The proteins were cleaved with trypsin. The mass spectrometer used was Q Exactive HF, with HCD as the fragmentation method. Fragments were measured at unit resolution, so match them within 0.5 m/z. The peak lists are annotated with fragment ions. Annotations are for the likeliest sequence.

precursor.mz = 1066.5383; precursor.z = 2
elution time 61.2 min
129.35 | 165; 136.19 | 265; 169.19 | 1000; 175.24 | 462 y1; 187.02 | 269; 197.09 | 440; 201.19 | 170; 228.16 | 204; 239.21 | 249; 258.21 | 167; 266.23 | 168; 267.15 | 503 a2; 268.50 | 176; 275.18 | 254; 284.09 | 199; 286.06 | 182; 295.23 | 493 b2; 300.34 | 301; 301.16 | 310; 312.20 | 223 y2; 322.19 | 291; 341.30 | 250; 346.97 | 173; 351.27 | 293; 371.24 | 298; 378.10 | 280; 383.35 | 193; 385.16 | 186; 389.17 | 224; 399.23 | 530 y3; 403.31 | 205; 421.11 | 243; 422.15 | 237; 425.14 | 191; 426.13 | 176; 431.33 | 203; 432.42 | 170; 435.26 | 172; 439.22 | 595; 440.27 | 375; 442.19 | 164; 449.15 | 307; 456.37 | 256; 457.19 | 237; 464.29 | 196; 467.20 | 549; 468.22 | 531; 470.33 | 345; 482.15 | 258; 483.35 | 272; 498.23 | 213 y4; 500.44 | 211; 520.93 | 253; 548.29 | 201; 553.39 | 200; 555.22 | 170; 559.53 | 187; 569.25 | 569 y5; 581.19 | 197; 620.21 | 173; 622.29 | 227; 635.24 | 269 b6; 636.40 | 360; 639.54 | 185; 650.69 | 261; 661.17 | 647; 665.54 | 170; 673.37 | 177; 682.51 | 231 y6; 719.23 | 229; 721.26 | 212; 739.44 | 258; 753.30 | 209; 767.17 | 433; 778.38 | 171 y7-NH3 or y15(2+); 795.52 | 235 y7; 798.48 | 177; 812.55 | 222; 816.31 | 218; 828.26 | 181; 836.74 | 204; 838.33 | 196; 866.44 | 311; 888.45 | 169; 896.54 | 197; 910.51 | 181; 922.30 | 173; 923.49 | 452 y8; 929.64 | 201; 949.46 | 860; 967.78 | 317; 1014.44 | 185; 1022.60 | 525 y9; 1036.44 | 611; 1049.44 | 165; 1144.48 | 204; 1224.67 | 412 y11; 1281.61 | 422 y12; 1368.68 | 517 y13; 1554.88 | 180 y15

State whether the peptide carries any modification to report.
No reportable modification.

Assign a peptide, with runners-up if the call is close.
  FFPVSGESGSDVQLLAVSHR	near certain, 99%